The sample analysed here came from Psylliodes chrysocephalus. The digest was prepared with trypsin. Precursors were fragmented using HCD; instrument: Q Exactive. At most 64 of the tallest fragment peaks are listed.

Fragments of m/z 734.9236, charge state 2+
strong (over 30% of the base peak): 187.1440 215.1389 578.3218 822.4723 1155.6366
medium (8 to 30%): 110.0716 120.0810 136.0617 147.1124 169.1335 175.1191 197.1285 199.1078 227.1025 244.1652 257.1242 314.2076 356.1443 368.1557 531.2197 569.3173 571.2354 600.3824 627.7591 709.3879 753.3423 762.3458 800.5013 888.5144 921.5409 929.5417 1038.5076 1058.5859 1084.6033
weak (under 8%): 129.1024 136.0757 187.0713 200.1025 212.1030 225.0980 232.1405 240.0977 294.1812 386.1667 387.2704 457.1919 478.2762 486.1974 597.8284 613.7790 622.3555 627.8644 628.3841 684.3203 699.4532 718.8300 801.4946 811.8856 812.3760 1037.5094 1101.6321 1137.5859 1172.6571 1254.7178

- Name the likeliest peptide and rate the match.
    TLVPEETVNVLVR [0.99]

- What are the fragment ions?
  175.12 [y1+]; 387.27 [y3+]; 600.38 [y5+]; 699.45 [y6+]; 800.50 [y7+]; 929.54 [y8+]; 1058.59 [y9+]; 1155.64 [y10+]; 578.32 [y10++]; 215.14 [b2+]; 314.21 [b3+]; 569.32 [y10-H2O++]; 197.13 [b2-H2O+]; 187.14 [a2+]; 199.11 [internal PE-CO]; 227.10 [internal PE]; 356.14 [internal PEE]; 457.19 [internal PEET]
Probably co-isolated: EGAQYVLSNTLFK (2+, m/z 735.39): 147.11 [y1+]; 187.07 [b2+]; 294.18 [y2+]; 386.17 [b4+]; 622.36 [y5+]; 709.39 [y6+]; 822.47 [y7+]; 921.54 [y8+]; 1084.60 [y9+]